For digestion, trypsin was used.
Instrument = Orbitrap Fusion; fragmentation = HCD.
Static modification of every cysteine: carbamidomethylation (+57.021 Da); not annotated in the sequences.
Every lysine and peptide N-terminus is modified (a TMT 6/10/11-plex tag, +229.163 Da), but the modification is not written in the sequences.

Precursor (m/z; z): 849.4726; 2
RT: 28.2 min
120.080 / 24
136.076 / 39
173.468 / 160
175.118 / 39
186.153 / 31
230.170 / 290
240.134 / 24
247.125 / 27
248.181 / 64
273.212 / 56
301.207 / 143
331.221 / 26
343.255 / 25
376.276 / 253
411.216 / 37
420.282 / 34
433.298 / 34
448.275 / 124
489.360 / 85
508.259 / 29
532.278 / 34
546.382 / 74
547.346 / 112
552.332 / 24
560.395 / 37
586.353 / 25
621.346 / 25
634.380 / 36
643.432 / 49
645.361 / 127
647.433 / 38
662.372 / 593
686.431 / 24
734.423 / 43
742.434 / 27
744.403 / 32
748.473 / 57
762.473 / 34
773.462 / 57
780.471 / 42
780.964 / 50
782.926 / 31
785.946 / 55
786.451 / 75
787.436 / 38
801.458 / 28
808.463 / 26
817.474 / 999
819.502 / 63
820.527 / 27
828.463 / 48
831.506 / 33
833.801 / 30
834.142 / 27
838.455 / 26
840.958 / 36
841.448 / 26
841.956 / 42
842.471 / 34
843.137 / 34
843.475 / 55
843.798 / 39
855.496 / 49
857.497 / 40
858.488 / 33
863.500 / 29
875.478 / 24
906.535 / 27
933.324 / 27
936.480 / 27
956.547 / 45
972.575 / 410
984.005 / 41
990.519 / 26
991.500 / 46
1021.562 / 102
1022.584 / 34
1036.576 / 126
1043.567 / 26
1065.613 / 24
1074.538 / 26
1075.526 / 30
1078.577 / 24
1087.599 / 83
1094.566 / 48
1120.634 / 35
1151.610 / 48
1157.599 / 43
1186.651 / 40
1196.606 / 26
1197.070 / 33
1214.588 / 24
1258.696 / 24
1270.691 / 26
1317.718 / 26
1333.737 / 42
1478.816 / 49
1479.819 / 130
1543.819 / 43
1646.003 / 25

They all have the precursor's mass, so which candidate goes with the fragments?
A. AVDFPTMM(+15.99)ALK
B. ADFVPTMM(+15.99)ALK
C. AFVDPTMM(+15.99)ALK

Pick C, AFVDPTMM(+15.99)ALK. Count of matched b and y ions: 7 for A, 7 for B and 10 for C.

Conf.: fairly high
Alternative assignments: AFVDPTM(+15.99)MALK | very low
Labelled peaks (first sequence):
120.080 → imm F
230.170 → cleaved tag
273.212 → a(1)
301.207 → b(1)
376.276 → y(1)
420.282 → a(2)
448.275 → b(2)
489.360 → y(2)
547.346 → b(3)
560.395 → y(3)
634.380 → a(4)
643.432 → y(4)-CH4SO
662.372 → b(4)
817.474 → prec-CH4SO 2+
840.958 → prec-NH3 2+
842.471 → b(6)-H2O
972.575 → y(7)-CH4SO
991.500 → b(7)
1036.576 → y(7)
1087.599 → y(8)-CH4SO
1151.610 → y(8)
1333.737 → y(10)-CH4SO